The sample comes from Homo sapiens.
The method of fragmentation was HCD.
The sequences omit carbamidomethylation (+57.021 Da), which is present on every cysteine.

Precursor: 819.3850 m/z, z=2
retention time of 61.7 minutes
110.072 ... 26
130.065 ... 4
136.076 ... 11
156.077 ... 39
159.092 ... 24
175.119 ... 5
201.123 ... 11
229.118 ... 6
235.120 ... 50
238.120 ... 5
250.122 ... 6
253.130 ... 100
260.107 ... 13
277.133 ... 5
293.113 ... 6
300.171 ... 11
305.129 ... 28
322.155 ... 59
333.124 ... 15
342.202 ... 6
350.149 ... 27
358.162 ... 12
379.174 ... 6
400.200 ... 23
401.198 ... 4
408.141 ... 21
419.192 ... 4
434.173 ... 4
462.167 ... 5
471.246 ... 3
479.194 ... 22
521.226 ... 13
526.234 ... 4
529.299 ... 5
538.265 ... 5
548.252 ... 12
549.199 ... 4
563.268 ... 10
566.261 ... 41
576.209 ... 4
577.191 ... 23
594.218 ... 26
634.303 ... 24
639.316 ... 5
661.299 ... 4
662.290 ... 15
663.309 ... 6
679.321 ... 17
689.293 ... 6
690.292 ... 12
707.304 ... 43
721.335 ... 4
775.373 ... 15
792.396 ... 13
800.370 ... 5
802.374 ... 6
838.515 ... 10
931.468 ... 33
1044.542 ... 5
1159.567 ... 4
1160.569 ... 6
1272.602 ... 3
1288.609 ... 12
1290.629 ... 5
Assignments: 156.08 (y1+ +H), 253.13 (y2+ +P), 400.20 (y3+ +F), 563.27 (y4+ +Y), 634.30 (y5+ +A), 721.34 (y6+ +S), 931.47 (y8+ +IP), 1044.54 (y9+ +L), 1159.57 (y10+ +D), 1288.61 (y11+ +E), 350.15 (b2+ +WY), 479.19 (b3+ +E), 594.22 (b4+ +D), 707.30 (b5+ +L), 235.12 (y2-H2O+), 800.37 (y7-H2O+), 576.21 (b4-H2O+), 689.29 (b5-H2O+), 802.37 (b6-H2O+), 322.16 (a2+), 201.12 (int. DL-CO), 229.12 (int. DL), 293.11 (int. YE), 342.20 (int. DLI), 358.16 (int. EDL), 408.14 (int. YED), 419.19 (int. PSAY), 471.25 (int. EDLI), 521.23 (int. YEDL), 566.26 (int. PSAYF), 663.31 (int. PSAYFP), 110.07 (immonium H), 136.08 (immonium Y), 159.09 (immonium W), 1160.57 (y10+ iso1)
Ranked matches:
1) WYEDLIPSAYFPH [confident, 99%]
Modified residues: none; Intensity explained: 73%; Source protein: Small ribosomal subunit protein mS39 (PTCD3, Q96EY7); Position in protein: 477-489; Neutral mass: 1636.755 Da